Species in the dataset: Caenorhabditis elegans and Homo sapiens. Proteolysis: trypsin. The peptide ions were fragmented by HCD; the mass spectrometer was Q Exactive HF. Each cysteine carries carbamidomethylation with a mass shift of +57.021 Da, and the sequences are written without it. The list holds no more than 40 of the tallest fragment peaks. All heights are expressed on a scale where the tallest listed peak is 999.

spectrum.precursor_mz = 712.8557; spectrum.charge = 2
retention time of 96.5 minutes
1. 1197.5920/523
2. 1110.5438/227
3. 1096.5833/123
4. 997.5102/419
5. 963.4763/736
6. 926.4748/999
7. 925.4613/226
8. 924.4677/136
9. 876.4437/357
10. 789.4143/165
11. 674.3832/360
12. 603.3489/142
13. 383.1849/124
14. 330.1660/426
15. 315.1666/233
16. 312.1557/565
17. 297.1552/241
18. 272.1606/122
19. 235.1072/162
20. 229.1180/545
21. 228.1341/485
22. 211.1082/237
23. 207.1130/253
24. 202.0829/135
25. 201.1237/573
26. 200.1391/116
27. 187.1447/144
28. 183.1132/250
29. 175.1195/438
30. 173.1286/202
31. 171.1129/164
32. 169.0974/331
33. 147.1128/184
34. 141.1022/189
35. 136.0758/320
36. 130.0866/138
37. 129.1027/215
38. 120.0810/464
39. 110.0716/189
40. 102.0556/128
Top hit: LNSFSSDASELVR
Assignment confidence: 99%
Precursor mass error: +1.8 ppm
Bond coverage: 8 of 12
Protein: Major facilitator superfamily domain-containing protein 12 (mfsd-12, Q19498)
Residues: 257-269
Observed mass: 1423.697 Da
Residues the ladder does not order: L1-N2, S9-V12
Labelled peaks: 175.1195 (y1); 603.3489 (y5); 674.3832 (y6); 789.4143 (y7); 876.4437 (y8); 963.4763 (y9); 1110.5438 (y10); 228.1341 (b2); 315.1666 (b3); 211.1082 (b2-NH3); 297.1552 (b3-H2O); 200.1391 (a2); 312.1557 (internal SEL-H2O); 330.1660 (internal SEL); 102.0556 (imm E); 120.0810 (imm F)